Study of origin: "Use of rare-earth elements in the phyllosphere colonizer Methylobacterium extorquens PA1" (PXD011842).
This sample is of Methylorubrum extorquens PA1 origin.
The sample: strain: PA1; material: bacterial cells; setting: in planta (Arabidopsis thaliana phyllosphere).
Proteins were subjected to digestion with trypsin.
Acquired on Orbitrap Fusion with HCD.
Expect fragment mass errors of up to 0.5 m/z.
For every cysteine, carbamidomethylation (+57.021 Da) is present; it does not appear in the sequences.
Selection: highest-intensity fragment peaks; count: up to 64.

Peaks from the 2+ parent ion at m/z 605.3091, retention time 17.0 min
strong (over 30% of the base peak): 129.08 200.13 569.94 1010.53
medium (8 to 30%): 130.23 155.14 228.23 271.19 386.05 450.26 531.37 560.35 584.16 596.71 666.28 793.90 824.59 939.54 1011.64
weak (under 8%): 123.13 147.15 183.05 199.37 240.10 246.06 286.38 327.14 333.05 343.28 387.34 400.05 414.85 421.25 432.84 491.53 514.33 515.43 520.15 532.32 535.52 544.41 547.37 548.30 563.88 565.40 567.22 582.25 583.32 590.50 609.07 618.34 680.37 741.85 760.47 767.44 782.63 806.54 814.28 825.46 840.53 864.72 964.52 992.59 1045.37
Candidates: {"AKAN[Deamidated]GTTDGFVK": "99%"}
Modified residues: deamidation on N4 | Elemental formula: C52H84N14O19 | Monoisotopic mass: 1208.6037 Da | Share of listed intensity explained: 60% | Order taken from the database: G9-F10
Peak assignments:
mz,ion
129.08,y_1-H2O
147.15,y_1
183.05,b_2-NH3
200.13,b_2
228.23,y_2-H2O
246.06,y_2
271.19,b_3
386.05,b_4
450.26,y_4
544.41,b_6
547.37,y_5-H2O
565.40,y_5
569.94,y_11^2
666.28,y_6
760.47,b_8
767.44,y_7
824.59,y_8
825.46,y_8 isotope
939.54,y_9
964.52,b_10
1010.53,y_10
1011.64,y_10 isotope